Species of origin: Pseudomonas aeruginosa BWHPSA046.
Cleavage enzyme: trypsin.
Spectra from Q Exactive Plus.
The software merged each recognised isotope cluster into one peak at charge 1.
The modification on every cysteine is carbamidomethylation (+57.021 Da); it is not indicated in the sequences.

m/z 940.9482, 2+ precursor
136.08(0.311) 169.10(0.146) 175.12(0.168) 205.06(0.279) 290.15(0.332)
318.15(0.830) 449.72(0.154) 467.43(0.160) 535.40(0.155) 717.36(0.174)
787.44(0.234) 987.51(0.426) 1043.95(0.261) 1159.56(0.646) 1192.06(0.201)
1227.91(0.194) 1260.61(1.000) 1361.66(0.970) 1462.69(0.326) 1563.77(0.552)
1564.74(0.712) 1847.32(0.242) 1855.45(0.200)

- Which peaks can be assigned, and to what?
  1260.61,y12
1361.66,y13
318.15,b3
1159.56,y11
1563.77,y15
987.51,y9
290.15,a3
1462.69,y14
205.06,b2
787.44,y7
175.12,y1

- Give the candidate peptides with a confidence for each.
  M(+15.99)GITTTTGDAEGELLAER [99%]

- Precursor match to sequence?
  Calculated m/z 940.9489 implies an error of -0.8 ppm.

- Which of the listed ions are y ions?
  y1, y7, y9, y11, y12, y13, y14 and y15.